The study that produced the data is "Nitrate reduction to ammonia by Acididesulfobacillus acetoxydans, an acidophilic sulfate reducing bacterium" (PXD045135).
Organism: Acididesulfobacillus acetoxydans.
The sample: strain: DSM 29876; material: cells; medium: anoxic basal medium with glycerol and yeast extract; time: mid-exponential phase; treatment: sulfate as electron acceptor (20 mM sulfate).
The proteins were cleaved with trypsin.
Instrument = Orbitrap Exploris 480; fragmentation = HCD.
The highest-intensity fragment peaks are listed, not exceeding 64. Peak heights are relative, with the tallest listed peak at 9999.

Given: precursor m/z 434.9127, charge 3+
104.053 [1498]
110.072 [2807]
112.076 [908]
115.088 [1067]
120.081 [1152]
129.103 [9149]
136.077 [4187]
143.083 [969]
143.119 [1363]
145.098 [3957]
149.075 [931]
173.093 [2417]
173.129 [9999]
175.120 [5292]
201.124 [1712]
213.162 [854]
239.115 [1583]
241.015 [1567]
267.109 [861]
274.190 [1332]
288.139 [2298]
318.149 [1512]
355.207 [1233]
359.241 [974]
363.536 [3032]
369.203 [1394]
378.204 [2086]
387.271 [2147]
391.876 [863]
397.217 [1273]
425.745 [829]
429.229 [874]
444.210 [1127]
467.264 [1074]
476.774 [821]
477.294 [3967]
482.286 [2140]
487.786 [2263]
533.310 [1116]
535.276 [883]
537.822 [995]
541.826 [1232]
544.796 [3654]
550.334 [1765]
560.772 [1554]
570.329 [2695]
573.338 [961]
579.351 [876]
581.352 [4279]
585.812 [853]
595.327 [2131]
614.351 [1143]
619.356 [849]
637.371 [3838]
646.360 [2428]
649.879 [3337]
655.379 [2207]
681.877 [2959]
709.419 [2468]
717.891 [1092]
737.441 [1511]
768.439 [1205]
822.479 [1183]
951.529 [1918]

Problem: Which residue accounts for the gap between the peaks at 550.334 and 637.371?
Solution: Gap: 87.037 | Match: serine (S) | Residue mass: 87.032

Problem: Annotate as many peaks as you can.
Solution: 175.12 [y1], 274.19 [y2], 387.27 [y3], 550.33 [y4], 637.37 [y5], 822.48 [y7], 951.53 [y8], 544.80 [y9++], 363.54 [y9+++], 595.33 [y10++], 397.22 [y10+++], 533.31 [y4-NH3], 619.36 [y5-H2O], 467.26 [y8-H2O++], 429.23 [prec-NH3+++], 110.07 [imm(H)], 136.08 [imm(Y)]

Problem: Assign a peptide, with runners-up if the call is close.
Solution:
* LTHEGKSYLVR: 0.99